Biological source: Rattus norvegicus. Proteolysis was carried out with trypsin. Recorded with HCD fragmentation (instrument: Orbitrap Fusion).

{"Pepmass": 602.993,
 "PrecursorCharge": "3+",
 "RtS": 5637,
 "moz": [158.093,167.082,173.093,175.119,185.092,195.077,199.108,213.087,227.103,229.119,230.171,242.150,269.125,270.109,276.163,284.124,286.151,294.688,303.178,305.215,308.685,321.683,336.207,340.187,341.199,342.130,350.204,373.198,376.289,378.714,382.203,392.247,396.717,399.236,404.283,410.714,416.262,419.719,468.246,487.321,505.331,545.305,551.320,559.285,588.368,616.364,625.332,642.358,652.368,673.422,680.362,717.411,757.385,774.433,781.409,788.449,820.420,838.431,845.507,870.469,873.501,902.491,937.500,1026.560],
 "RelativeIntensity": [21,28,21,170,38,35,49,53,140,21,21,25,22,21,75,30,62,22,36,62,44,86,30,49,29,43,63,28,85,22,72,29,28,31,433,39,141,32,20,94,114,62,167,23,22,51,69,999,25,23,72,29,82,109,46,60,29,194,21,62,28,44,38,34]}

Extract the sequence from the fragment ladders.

Precursor neutral mass is 1805.957 Da (m/z 602.993, charge state 3+).

y ions, from the C-terminus, starting at water plus a proton (19.018):
y1 175.119: +156.101 = R
y2 303.178: +128.059 = Q
y3 416.262: +113.084 = L/I
y4 545.305: +129.043 = E
y5 642.358: +97.053 = P
y6 757.385: +115.027 = D
y7 870.469: +113.084 = L/I
y 1026.560: +156.091 = a mass that would fit R, or G + V
Subtracting the last y ion from MH+: 780.40 = an open gap

b-ion ladder, read starting at the N-terminus, from a single proton (1.007):
b1 404.283: +403.276 = V with the terminal +304.21
b2 551.320: +147.037 = M(+15.99)
b3 680.362: +129.042 = E
b4 781.409: +101.047 = T
b5 838.431: +57.022 = G
b6 937.500: +99.069 = V

The peptide that matches is (tmtpro)-VM(ox)ETGVIDPEIQR, with a calculated mass of 1805.952 Da. The steps do not tell L from I, so the letters chosen there are not shown by the ladders.

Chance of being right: 0.99
Fragment matches: y1-NH3+ at 158.09 | y1+ at 175.12 | int(DP-CO) at 185.09 | int(PE-CO) at 199.11 | int(DP) at 213.09 | int(PE) at 227.10 | int(ID) at 229.12 | int(IQ) at 242.15 | y2-NH3+ at 286.15 | y2+ at 303.18 | cleaved tag at 305.22 | y5++ at 321.68 | int(PEI) at 340.19 | int(DPE) at 342.13 | a1+ at 376.29 | y3-NH3+ at 399.24 | b1+ at 404.28 | y3+ at 416.26 | int(PEIQ) at 468.25 | b2-CH4SO+ at 487.32 | y4+ at 545.31 | b2+ at 551.32 | b3-CH4SO+ at 616.36 | y5-NH3+ at 625.33 | y5+ at 642.36 | a3+ at 652.37 | b3+ at 680.36 | b4-CH4SO+ at 717.41 | y6+ at 757.39 | b5-CH4SO+ at 774.43 | b4+ at 781.41 | b5-H2O+ at 820.42 | b5+ at 838.43 | y7+ at 870.47 | b6-CH4SO+ at 873.50 | b6+ at 937.50 | y9+ at 1026.56